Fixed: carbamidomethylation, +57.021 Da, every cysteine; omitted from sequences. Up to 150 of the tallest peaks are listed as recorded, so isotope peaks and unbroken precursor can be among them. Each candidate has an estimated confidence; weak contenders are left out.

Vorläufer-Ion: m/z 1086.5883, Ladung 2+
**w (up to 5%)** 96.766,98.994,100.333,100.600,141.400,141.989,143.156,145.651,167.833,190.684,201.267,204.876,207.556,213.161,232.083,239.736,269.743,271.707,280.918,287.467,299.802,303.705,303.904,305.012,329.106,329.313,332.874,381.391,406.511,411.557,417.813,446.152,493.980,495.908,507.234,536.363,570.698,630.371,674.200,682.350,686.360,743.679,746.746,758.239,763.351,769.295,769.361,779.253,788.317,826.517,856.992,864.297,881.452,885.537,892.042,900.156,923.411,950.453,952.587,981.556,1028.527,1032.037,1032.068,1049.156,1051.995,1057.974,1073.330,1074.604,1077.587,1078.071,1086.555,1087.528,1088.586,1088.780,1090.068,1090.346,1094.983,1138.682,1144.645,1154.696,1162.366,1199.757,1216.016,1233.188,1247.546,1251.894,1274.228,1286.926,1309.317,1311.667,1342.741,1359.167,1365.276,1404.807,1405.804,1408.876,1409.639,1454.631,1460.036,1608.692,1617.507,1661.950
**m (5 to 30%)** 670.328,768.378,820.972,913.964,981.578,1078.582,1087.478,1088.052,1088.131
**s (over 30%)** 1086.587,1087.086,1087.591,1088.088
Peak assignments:
m/z 981.578: y(9)
m/z 1144.645: y(10) +Y
m/z 1404.807: y(12) +LF
m/z 820.972: y(14)^2+ +HV
m/z 768.378: b(7)
m/z 881.452: b(8) +L
m/z 1028.527: b(9) +F
m/z 1077.587: precursor-H2O^2+
m/z 1078.071: precursor-NH3^2+
m/z 1086.587: precursor^2+
m/z 1078.582: precursor-NH3^2+ M+1
m/z 1405.804: y(12) M+1
ID: MDTLAHVLFYPQKPLAATR (prob. 90%)
Formula: C100H158N26O26S
Monoisotopic mass: 2171.1561 Da
Mass error: +2.7 ppm
Bond coverage: 5 of 18
Precursor neutral mass: 2171.162 Da
Residues the ladder does not order: M1-A5, H6-V7, P11-R19

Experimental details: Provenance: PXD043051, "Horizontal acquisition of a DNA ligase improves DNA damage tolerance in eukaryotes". Material from Adineta vaga was analysed. Experimental condition: material: whole animal soluble protein extract. Digestion of the proteins employed trypsin. Analysis was carried out on timsTOF Pro.